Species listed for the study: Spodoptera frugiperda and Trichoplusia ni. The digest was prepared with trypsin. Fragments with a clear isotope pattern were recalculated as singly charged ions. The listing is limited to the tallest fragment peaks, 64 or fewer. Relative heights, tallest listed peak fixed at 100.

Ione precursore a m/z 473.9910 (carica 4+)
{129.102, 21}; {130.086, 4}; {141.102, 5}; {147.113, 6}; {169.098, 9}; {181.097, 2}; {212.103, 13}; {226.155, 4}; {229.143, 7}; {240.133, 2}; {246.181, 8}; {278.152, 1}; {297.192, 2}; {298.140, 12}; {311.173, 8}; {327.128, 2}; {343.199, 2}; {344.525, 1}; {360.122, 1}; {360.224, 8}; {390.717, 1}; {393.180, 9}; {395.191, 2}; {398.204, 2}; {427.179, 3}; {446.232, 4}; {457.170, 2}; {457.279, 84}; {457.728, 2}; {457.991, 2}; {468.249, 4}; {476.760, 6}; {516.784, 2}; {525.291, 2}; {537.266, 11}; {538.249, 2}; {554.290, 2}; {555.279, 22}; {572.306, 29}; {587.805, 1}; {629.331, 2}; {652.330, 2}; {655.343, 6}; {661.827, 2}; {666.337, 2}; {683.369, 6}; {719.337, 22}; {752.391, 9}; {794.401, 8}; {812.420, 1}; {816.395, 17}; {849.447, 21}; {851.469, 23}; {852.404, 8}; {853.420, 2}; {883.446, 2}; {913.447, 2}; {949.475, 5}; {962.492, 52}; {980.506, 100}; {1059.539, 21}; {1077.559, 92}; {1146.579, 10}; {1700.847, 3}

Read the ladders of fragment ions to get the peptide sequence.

The neutral mass of the precursor (m/z 473.9910, 4+) is 1891.935 Da.

Take water plus a proton (19.018) as the start and read the y series from the C-terminus:
y1 147.113: +128.095 = K
y2 246.181: +99.068 = V
y3 360.224: +114.043 = N
y4 457.279: +97.055 = P
y5 572.306: +115.027 = D
y6 719.337: +147.031 = M(+15.99)
y7 816.395: +97.058 = P
y8 913.447: +97.052 = P
Gap from the last y ion to MH+: 979.50 = an unresolved gap

b series, read from the N-terminus, starting from a proton (1.007):
b2 226.155: +225.148 = tentatively K + P, order unknown
b3 297.192: +71.037 = A
b5 555.279: +258.087 = tentatively E + E
b6 683.369: +128.090 = K
b8 851.469: +168.100 = tentatively A + P, order unknown
b9 980.506: +129.037 = E
b10 1077.559: +97.053 = P

Reading, N- to C-terminus: [225.148 Da]A[258.087 Da]K[168.100 Da]EPPM[+15.9949]DPNVK (unresolved stretches are given as masses).

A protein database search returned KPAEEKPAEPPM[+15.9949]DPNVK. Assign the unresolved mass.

225.148 Da is KP, whose residues add up to 225.148.
258.087 Da is EE, whose residues add up to 258.085.
168.100 Da is PA, whose residues add up to 168.090.
The whole peptide comes to 1891.935 Da, against 1891.935 measured.

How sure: 99%
Annotated peaks: 980.506: b9, 1077.559: b10, 457.279: y4, 962.492: b9-H2O, 572.306: y5, 851.469: b8, 719.337: y6, 555.279: b5, 1059.539: b10-H2O, 129.102: y1-H2O, 849.447: y8-CH4SO, 816.395: y7, 212.103: internal PN, 298.140: internal PAE, 537.266: b5-H2O, 1146.579: y11-CH4SO, 752.391: y7-CH4SO, 169.098: internal PA, 311.173: internal PNV, 360.224: y3, 246.181: y2, 229.143: y4++, 683.369: b6, 147.113: y1, 655.343: y6-CH4SO, 141.102: internal PA-CO, 226.155: b2, 130.086: y1-NH3, 1700.847: y16-CH4SO, 343.199: y3-NH3, 457.991: precursor-CH4SO++++, 297.192: b3, 554.290: y5-H2O, 327.128: internal DPN, 538.249: b5-NH3, 913.447: y8, 395.191: internal PAEP, 652.330: internal PAEEKP, 587.805: b11++, 360.122: internal PM[+15.9949]D, 390.717: b7++